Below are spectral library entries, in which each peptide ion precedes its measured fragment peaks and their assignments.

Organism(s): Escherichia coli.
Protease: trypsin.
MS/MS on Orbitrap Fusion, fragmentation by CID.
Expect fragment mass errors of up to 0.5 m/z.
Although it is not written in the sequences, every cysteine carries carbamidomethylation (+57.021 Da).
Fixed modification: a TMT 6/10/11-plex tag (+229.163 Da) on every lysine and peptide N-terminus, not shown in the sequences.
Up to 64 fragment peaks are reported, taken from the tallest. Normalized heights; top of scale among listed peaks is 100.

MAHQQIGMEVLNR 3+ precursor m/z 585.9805
227.11 1
230.19 1
239.14 1
271.14 1
272.06 5 y2-NH3
293.73 2
349.22 9 b4^2
357.78 4
376.28 1
377.17 1
399.28 4
402.22 2 y3
404.63 3
413.28 32 b5^2
432.27 3 b2
447.68 2
455.88 7
461.30 1
469.67 10 b6^2
470.22 3
473.26 2
489.63 1
495.48 33
498.32 8 b7^2
501.33 4 y4
511.20 1
521.38 2
533.22 4
540.20 1
541.29 2 a3
564.05 3
569.27 11 b3
569.84 1
570.54 3
574.63 5
576.80 4
580.27 6
628.40 6 b9^2
630.27 6 y5
631.33 2 y5 isotope
669.29 1
677.72 3 b10^2
697.30 4 b4
698.28 3
734.29 2
742.74 100
744.62 5
761.36 4 y6
762.45 1 y6 isotope
791.30 2
794.40 2
799.42 4
818.38 28 y7
819.50 8 y7 isotope
858.46 1
931.48 12 y8
932.58 3 y8 isotope
941.44 1
1012.59 5
1013.61 2
1059.48 3 y9
1060.46 1 y9 isotope
Estimated probability: 99%

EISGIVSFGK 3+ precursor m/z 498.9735
173.04 4
206.97 3
230.20 6
235.02 3
290.72 5
334.37 18 y4^2
365.48 4
376.30 20 y1
383.55 7
386.19 4
400.33 4
414.79 26 b6^2
416.12 4
430.08 3
432.21 7
432.80 7
433.36 92 y2
434.64 12
438.21 3
442.11 4
442.70 4
447.11 4
449.41 30 b7-H2O^2
454.37 5
456.19 5
458.41 42 b7^2
463.35 5
466.36 11
469.11 3
471.17 7
472.22 6
473.17 4
474.63 5
476.71 13
481.20 10
482.29 12
483.78 26
485.01 9
487.06 6
490.13 46
493.02 11 prec-H2O^3
522.93 100 b8-H2O^2
531.65 22 b8^2
532.27 8
546.05 3
560.24 23 b9^2
560.99 4
580.32 17 y3
581.45 4 y3 isotope
661.24 3
667.34 14 y4
668.36 14
669.14 10
670.20 4
729.33 13 b5
730.27 4 b5 isotope
826.40 4
828.48 17 b6
829.51 7 b6 isotope
838.47 10
839.37 4
897.44 12 b7-H2O
898.37 6 b7-H2O isotope
915.55 6 b7
Estimated probability: 99%

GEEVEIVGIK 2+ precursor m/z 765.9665
230.13 6
345.20 8
376.32 29 y1
416.33 11 b2
458.16 7
473.33 21
474.26 14
489.27 6 y2
517.32 7 a3
545.28 29 b3
546.28 52 y3
547.07 9
616.26 9 a4
622.73 5 y9^2
644.32 29 b4
645.39 51 y4
646.35 8 y4 isotope
686.88 9
693.36 8
701.10 6
715.91 7
726.35 6
733.98 6
735.48 100
744.00 9
745.41 18
747.78 7
748.31 7
749.36 49
750.01 7
753.93 18
757.08 41 prec-H2O^2
758.56 20 y5
773.31 22 b5
774.15 7 b5 isotope
825.38 5
858.39 6 a6
886.48 50 b6
887.49 34 y6
905.57 6
908.72 5
943.35 6
985.49 47 b7
986.58 29 y7
1042.49 23 b8
1045.32 5
1057.55 5
1058.57 15
1061.23 7
1069.20 13
1073.48 9
1115.67 10 y8
1155.65 25 b9
1156.62 7 b9 isotope
1157.48 7
1172.61 5
1270.49 5
1301.67 12
1311.67 6
1341.64 5
1355.59 7
1358.68 26
1372.73 87
1373.73 13
Estimated probability: 99%